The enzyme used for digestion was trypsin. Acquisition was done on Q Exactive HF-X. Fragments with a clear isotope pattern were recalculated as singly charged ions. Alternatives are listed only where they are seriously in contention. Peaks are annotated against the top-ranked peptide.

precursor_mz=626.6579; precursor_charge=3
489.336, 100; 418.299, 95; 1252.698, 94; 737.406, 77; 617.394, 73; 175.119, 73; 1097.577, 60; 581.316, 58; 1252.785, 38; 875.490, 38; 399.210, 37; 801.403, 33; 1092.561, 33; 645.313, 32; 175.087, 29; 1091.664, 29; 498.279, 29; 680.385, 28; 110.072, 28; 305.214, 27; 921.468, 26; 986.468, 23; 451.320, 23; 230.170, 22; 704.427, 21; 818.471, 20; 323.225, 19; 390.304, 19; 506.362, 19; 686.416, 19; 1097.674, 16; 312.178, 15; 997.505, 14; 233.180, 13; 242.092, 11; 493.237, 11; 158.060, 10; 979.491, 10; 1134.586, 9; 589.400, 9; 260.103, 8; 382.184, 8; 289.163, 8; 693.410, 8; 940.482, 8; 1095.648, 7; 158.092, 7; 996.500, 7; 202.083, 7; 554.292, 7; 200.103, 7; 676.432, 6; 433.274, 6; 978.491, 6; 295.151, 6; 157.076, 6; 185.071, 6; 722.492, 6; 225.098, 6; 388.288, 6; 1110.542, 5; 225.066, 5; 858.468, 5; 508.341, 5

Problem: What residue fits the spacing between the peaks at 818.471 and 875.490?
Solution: The match is glycine (G): gap 57.019, residue mass 57.021.

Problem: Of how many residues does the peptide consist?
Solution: Residues: 14.

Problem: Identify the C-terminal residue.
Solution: Arginine, i.e. R.

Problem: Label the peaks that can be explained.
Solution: 175.119 -> y1, 312.178 -> y2, 399.210 -> y3, 498.279 -> y4, 645.313 -> y5, 801.403 -> y7, 418.299 -> b1, 489.336 -> b2, 617.394 -> b3, 704.427 -> b4, 818.471 -> b5, 875.490 -> b6, 1134.586 -> b8, 158.092 -> y1-NH3, 295.151 -> y2-NH3, 382.184 -> y3-NH3, 581.316 -> y5-CH4SO, 680.385 -> y6-CH4SO, 737.406 -> y7-CH4SO, 493.237 -> y8-H2O 2+, 996.500 -> y9-CH4SO, 1110.542 -> y10-CH4SO, 686.416 -> b4-H2O, 858.468 -> b6-NH3, 390.304 -> a1, 589.400 -> a3, 676.432 -> a4, 200.103 -> int AQ, 202.083 -> int SN, 225.098 -> int SH, 260.103 -> int GW(+15.99), 110.072 -> immonium H, 305.214 -> intact tag

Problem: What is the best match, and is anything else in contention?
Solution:
- (+304.21)-LAQSNGW(+15.99)GVM(+15.99)VSHR 90%